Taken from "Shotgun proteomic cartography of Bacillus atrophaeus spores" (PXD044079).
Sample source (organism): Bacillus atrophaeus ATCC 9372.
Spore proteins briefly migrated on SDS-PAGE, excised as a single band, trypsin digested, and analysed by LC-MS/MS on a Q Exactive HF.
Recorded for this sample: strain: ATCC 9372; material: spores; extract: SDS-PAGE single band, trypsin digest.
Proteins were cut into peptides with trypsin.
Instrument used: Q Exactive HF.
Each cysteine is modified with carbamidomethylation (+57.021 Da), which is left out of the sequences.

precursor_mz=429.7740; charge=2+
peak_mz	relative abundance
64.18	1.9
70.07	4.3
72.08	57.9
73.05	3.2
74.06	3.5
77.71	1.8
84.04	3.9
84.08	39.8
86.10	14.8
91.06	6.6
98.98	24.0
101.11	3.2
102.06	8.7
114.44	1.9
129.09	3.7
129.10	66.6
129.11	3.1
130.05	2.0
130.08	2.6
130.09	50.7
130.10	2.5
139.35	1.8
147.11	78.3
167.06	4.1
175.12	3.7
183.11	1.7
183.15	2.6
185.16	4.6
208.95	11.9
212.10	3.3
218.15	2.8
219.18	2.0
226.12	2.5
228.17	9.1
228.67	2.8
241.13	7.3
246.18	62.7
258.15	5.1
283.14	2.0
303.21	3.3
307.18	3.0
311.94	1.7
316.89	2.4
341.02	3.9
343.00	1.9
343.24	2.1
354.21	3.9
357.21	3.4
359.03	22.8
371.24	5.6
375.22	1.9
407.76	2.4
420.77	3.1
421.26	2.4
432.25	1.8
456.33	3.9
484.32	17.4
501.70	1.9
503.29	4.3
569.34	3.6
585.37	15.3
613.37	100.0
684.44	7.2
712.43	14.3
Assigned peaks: 72.08 [imm(V)], 74.06 [a1], 84.04 [imm(E-H2O)], 84.08 [imm(K-NH3)], 86.10 [imm(L/I)], 101.11 [imm(K)], 102.06 [imm(E)], 129.10 [y1-H2O], 129.11 [imm(R)], 130.09 [y1-NH3], 147.11 [y1], 228.17 [y2-H2O], 241.13 [b2-NH3], 246.18 [y2], 258.15 [b2], 307.18 [b5++], 343.24 [a3], 354.21 [b3-NH3], 357.21 [y3-H2O], 371.24 [b3], 375.22 [y3], 420.77 [p-H2O++], 421.26 [p-NH3++], 484.32 [b4], 585.37 [a5], 613.37 [b5], 684.44 [a6], 712.43 [b6]
Likeliest peptide: TRLLEVK, probability 99%
Matched intensity: 79% | Bond coverage: 5 of 6 | Protein's organism: Bacillus atrophaeus | Precursor neutral mass: 857.533 Da